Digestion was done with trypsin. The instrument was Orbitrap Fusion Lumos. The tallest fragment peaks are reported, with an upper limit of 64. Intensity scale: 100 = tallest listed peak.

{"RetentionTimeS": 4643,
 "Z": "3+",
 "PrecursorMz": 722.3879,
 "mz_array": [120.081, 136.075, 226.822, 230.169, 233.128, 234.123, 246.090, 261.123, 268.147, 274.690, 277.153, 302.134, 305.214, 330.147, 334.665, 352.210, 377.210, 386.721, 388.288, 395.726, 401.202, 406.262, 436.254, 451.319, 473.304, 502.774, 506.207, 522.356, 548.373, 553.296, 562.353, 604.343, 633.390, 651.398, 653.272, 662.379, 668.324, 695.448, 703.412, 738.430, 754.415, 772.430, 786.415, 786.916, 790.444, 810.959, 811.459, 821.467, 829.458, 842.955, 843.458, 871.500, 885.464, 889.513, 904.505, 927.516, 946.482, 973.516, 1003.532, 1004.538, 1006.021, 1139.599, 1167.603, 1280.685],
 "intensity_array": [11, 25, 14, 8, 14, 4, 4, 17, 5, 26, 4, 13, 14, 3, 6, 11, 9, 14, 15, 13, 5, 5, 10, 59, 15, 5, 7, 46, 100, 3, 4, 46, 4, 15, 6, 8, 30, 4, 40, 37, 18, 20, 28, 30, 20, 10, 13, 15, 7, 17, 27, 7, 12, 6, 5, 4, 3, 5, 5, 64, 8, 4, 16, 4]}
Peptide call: [+304.2071]-PAMVSVDYLM[+15.9949]SEAK[+304.2071] (0.99)
Modified residues: a TMTpro tag on the N-terminus, oxidation on M10 and a TMTpro tag on K14 | Elemental formula: C83[13C]14H159N17[15N]4O29S2 | Calculated mass: 2164.1405 Da | Share of listed intensity explained: 48% | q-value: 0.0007 | Organism: Bdellovibrio bacteriovorus | Observed mass: 2164.142 Da | Order taken from the database: P1-A2
What each peak is:
b7	1004.54
y1	451.32
b3	604.34
y2	522.36
b4	703.41
y4	738.43
Y immonium	136.08
b5	790.44
b5-H2O	772.43
b8	1167.60
y5-CH4SO	821.47
y3	651.40
b2	473.30
intact tag	305.21
internal-SVD	302.13
y5	885.46
b6-H2O	871.50
b6	889.51
internal-VSVD	401.20
a8	1139.60
y3-H2O	633.39
b9	1280.69
internal-YL	277.15